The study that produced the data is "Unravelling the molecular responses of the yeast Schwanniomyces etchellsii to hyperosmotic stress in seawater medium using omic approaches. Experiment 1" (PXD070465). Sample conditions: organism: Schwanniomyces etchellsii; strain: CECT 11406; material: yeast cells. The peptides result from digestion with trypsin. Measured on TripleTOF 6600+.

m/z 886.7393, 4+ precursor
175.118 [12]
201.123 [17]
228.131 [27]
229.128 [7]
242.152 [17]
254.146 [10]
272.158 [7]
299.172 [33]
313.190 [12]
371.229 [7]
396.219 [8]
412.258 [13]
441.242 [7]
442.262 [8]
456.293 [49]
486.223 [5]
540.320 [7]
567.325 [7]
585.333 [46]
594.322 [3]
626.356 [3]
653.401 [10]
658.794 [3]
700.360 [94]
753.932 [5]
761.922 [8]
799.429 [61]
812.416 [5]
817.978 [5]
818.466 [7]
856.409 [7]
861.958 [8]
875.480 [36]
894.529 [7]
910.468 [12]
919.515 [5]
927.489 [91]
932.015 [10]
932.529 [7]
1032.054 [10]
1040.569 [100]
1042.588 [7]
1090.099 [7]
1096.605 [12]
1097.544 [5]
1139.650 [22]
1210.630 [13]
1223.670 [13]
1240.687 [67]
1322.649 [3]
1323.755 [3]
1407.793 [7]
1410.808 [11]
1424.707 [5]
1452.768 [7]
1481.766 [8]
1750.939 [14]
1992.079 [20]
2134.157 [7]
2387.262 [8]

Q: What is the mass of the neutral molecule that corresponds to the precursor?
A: Multiplying (m/z − 1.00728) by 4 gives a neutral mass of 3542.928 Da.

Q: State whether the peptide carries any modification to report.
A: Modifications to report: none.

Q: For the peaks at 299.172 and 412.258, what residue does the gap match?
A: The two peaks differ by 113.086; this matches leucine or isoleucine (L/I), residue mass 113.084.

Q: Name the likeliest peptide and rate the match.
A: VQALQLGLALRDEVQDLEAAGITVIQVDEPAIR
Confidence: confident

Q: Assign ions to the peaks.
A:
175.118 → y1+
201.123 → internal TV
228.131 → b2+
272.158 → internal GIT
299.172 → b3+
313.190 → internal QAL
371.229 → internal GITV
412.258 → b4+
441.242 → internal QALQ
456.293 → y4+
486.223 → internal QDLE
540.320 → b5+
567.325 → y5-H2O+
585.333 → y5+
653.401 → b6+
700.360 → y6+
753.932 → b14++
799.429 → y7+
817.978 → b15++
875.480 → b16++
894.529 → b9+
910.468 → y8-NH3+
927.489 → y8+
932.015 → b17++
1032.054 → b19++
1040.569 → y9+
1139.650 → y10+
1223.670 → y11-NH3+
1240.687 → y11+
1407.793 → b13+
1410.808 → y13+
1992.079 → b18+
2134.157 → b20+
2387.262 → b23-H2O+

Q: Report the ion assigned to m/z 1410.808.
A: m/z 1410.808 is y13+: the last 13 residues (GITVIQVDEPAIR), charge 1+.

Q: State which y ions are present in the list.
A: y1, y4, y5, y6, y7, y8, y9, y10, y11 and y13.

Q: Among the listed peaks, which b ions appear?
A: b2, b3, b4, b5, b6, b9, b13, b14, b15, b16, b17, b18, b19 and b20.

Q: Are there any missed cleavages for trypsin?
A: Uncut after R11; total 1.